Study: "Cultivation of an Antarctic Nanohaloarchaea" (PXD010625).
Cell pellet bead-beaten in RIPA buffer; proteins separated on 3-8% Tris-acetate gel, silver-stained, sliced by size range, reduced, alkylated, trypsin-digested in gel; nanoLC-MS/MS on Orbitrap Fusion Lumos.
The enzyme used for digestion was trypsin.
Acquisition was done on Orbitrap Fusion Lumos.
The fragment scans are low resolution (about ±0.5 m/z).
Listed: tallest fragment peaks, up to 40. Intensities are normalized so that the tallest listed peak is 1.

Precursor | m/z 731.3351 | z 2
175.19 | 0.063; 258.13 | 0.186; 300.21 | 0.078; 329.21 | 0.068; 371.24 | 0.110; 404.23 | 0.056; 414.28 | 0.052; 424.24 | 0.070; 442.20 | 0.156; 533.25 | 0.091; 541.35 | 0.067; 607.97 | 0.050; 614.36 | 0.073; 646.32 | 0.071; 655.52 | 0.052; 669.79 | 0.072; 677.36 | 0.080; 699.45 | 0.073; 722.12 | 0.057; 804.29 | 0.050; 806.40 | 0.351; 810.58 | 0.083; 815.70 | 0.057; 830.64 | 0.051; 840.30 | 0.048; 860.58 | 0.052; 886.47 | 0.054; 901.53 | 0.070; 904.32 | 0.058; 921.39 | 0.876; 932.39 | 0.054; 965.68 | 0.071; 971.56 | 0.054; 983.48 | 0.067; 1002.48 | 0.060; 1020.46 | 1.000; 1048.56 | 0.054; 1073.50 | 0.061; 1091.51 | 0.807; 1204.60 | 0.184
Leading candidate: AGELAVDC[Carbamidomethyl]IENDR
How sure: confident, 99%
PTMs: carbamidomethylation on C8; Precursor error: -0.6 ppm; Bond coverage: 9 of 12; Observed mass: 1460.656 Da
Matched peaks:
y1	175.19
b3	258.13
b4	371.24
y3	404.23
a5	414.28
b5-H2O	424.24
b5	442.20
y4	533.25
b6	541.35
y5	646.32
y6	806.40
a9	901.53
y7-NH3	904.32
y7	921.39
y8-H2O	1002.48
y8	1020.46
y9-H2O	1073.50
y9	1091.51
y10	1204.60